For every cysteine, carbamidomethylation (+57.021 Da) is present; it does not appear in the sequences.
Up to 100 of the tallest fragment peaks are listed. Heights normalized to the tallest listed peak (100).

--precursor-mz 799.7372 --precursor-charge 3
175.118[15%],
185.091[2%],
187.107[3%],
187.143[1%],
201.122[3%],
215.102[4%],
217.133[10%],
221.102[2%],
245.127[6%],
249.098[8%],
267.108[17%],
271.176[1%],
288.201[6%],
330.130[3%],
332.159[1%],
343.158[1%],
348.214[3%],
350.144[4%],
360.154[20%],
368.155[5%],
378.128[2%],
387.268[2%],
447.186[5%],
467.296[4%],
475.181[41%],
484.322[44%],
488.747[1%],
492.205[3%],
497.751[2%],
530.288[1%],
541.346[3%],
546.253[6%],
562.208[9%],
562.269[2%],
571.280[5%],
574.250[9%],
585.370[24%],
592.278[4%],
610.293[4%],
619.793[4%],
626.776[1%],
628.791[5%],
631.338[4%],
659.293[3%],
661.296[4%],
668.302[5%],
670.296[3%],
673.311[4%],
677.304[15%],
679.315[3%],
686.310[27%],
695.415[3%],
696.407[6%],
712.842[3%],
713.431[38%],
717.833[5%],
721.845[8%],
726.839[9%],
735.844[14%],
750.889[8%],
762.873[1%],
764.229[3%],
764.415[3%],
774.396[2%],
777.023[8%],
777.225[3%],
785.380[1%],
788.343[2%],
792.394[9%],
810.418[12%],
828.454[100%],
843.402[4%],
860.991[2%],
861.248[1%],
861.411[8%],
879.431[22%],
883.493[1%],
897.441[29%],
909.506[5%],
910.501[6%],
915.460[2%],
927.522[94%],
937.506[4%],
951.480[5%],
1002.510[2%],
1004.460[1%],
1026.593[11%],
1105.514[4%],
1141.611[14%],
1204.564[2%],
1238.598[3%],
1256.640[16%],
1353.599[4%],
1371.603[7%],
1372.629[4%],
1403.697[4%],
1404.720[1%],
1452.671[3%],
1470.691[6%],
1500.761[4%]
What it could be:
1. EHTK[+114.0429]SLSPFDDVVDQTPVIR - high, 99%
Chemical formula: C104H165N29O36
Calculated mass: 2396.1972 Da
From protein: E3 ubiquitin-protein ligase RNF213 (Rnf213, E9Q555)
Protein's organism: Mus musculus
Measured neutral mass: 2396.190 Da
Order not shown by the fragments: E1-H2, S5-L6
Fragment ions: 175.12 (y1) | 185.09 (int SP) | 187.11 (int DV-CO) | 201.12 (int SL) | 215.10 (int DV) | 217.13 (int PF-CO) | 245.13 (int PF) | 249.10 (b2-H2O) | 267.11 (b2) | 271.18 (y2-NH3) | 288.20 (y2) | 330.13 (int DDV) | 332.16 (int SPF) | 343.16 (int VDQ) | 348.21 (y6-H2O²⁺) | 350.14 (b3-H2O) | 360.15 (int PFD) | 368.16 (b3) | 378.13 (int FDD) | 387.27 (y3) | 447.19 (int SPFD) | 467.30 (y4-NH3) | 475.18 (int PFDD) | 484.32 (y4) | 488.75 (b8-H2O²⁺) | 497.75 (b8²⁺) | 530.29 (int K[+114.0429]SLS) | 571.28 (b9²⁺) | 574.25 (int PFDDV) | 585.37 (y5) | 592.28 (b4-H2O) | 610.29 (b4) | 619.79 (b10-H2O²⁺) | 628.79 (b10²⁺) | 677.30 (b11-H2O²⁺) | 679.32 (b5-H2O) | 686.31 (b11²⁺) | 695.42 (y6-H2O) | 696.41 (y6-NH3) | 713.43 (y6) | 726.84 (b12-H2O²⁺) | 735.84 (b12²⁺) | 750.89 (y13²⁺) | 785.38 (b13²⁺) | 792.39 (b6-H2O) | 810.42 (b6) | 828.45 (y7) | 879.43 (b7-H2O) | 897.44 (b7) | 909.51 (y8-H2O) | 910.50 (y8-NH3) | 927.52 (y8) | 1026.59 (y9) | 1141.61 (y10) | 1238.60 (b10-H2O) | 1256.64 (y11) | 1353.60 (b11-H2O) | 1371.60 (b11) | 1403.70 (y12) | 1452.67 (b12-H2O) | 1470.69 (b12) | 1500.76 (y13)

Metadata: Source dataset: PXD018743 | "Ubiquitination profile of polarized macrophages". Species: Mus musculus. The sample: material: macrophages; treatment: lipopolysaccharide; extract: K-ε-GG ubiquitin remnant peptide enrichment. Digestion of the proteins employed trypsin. Instrument = Q Exactive; fragmentation = HCD.